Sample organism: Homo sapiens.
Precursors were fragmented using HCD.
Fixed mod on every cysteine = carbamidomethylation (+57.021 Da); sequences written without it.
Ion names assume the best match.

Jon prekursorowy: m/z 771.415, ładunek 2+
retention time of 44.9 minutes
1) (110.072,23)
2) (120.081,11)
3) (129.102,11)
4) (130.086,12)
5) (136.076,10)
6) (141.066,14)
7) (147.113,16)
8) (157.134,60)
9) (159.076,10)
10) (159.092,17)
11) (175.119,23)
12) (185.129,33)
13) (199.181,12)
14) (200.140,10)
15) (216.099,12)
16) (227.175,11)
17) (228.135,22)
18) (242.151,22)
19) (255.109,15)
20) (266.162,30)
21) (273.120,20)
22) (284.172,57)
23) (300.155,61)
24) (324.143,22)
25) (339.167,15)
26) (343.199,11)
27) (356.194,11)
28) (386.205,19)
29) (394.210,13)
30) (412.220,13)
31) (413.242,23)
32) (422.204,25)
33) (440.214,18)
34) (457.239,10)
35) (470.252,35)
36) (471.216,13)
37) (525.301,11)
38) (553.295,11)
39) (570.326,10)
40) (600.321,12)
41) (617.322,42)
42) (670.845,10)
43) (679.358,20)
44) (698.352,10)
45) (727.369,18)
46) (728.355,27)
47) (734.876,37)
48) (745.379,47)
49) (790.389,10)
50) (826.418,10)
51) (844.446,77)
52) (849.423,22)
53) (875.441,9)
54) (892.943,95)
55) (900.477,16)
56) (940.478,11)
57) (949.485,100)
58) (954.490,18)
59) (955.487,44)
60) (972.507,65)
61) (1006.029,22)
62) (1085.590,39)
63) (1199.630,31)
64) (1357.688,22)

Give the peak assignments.
| m/z | ion |
|---|---|
| 844.446 | y6 |
| 972.507 | y7 |
| 157.134 | a2 |
| 284.172 | y2 |
| 745.379 | y5 |
| 955.487 | y7-17 |
| 617.322 | y4 |
| 1085.590 | y8 |
| 470.252 | y3 |
| 185.129 | b2 |
| 1199.630 | y9 |
| 266.162 | y2-18 |
| 728.355 | y5-17 |
| 110.072 | H immonium |
| 242.151 | b3 |
| 228.135 | internal NL |
| 679.358 | y11^2+ |
| 273.120 | internal GTN |
| 386.205 | internal LGTN |
| 440.214 | b5-17 |
| 159.092 | W immonium |
| 147.113 | y1 |
| 255.109 | internal GTN-18 |
| 141.066 | internal GT-18 |
| 471.216 | internal FWH |
| 600.321 | y9^2+ |
| 216.099 | internal TN |
| 130.086 | y1-17 |
| 356.194 | internal NLQ |
| 343.199 | b4 |
| 129.102 | y1-18 |
| 120.081 | F immonium |
| 553.295 | b6-17 |
| 200.140 | internal NL-28 |
| 457.239 | b5 |
| 670.845 | y11-17^2+ |
| 570.326 | b6 |
| 159.076 | internal GT |

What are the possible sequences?
ALGTNLQVQFWHK
Match confidence: 99%

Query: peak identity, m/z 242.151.
The peak at m/z 242.151 is assigned to b3, which represents the first 3 residues (ALG), charge 1+.